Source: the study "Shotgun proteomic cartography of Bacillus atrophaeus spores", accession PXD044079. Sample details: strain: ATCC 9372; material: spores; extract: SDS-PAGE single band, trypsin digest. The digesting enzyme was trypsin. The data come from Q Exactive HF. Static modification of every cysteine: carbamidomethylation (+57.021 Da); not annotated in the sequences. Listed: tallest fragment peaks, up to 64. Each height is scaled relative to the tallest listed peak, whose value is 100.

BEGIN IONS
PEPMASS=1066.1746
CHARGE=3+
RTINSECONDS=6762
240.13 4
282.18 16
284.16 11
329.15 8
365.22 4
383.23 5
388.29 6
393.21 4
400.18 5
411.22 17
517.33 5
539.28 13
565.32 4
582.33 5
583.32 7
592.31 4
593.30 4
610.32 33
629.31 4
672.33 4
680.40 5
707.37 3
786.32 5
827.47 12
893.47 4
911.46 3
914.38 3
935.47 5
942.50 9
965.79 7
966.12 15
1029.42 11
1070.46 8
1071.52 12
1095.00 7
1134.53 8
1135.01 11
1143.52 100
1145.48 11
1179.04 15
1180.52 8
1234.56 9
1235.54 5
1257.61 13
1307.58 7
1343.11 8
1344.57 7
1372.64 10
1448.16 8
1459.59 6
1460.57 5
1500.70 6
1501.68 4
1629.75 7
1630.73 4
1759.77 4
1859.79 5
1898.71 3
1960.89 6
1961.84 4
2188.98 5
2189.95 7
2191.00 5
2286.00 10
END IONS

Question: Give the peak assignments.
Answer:
mz,ion
282.18,int PLA
284.16,b3-H2O
329.15,int AEQ
388.29,y3
400.18,int AEQA
411.22,int PLAE
517.33,y4
539.28,int PLAEQ
565.32,b6-H2O
610.32,int PLAEQA
629.31,y9²⁺
680.40,y5
827.47,y6
893.47,b9-H2O
942.50,y7
965.79,y24³⁺
966.12,y24³⁺ M+1
1071.52,y8
1095.00,y17²⁺
1134.53,y18-H2O²⁺
1135.01,y18-NH3²⁺
1143.52,y18²⁺
1179.04,y19²⁺
1234.56,y20-NH3²⁺
1257.61,y9
1307.58,y21²⁺
1343.11,y22²⁺
1372.64,y10
1448.16,y24²⁺
1500.70,y11
1629.75,y12
1960.89,y15
2188.98,y17
2286.00,y18

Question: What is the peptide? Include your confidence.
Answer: TSIPLAEQAPPMTTEEQDWEDFYEKIK
Confidence: 0.99
Next best: none